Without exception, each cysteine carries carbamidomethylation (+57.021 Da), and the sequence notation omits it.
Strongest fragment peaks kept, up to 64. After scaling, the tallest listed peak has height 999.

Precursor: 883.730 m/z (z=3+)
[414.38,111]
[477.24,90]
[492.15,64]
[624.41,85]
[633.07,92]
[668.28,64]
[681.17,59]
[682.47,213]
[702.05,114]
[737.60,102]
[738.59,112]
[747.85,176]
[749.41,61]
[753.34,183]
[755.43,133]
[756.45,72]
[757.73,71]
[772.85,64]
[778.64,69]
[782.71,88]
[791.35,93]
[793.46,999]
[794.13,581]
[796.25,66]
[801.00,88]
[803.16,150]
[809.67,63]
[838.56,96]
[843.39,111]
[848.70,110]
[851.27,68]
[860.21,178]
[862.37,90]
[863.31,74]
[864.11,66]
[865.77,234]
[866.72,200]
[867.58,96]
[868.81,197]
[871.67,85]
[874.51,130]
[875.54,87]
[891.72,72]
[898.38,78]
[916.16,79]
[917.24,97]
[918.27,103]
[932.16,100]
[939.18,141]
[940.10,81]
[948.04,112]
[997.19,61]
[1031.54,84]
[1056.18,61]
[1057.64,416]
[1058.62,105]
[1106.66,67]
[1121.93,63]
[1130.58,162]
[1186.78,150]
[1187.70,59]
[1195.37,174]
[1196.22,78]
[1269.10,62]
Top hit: LFEGENEHLSSM[Oxidation]NNYLSETYQK
Probability correct: 0.90
Modified residues: oxidation on M12 | Elemental formula: C114H169N29O42S | Intensity explained: 15% | Bonds covered: 9 of 21 | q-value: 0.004 | Source protein: IQ motif containing GTPase activating protein 2 (IQGAP2, F6V6L8) | Observed mass: 2648.168 Da | Order not shown by the fragments: L1-F2, G4-E7, H8-N14, Y20-K22
Assigned peaks: 668.28 (y5); 755.43 (y6); 756.45 (y6 isotope); 801.00 (b14-H2O++); 838.56 (y14-H2O++); 891.72 (b15++); 916.16 (y15++); 948.04 (b16++); 1031.54 (y8); 1056.18 (b18++); 1106.66 (b19++); 1130.58 (y19++); 1195.37 (y20++)

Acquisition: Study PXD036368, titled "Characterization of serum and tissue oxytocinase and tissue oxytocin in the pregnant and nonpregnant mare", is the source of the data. The specimen is from Equus caballus. The protease here was trypsin. Source instrument: Orbitrap Fusion. Fragments were measured at unit resolution, so match them within 0.5 m/z.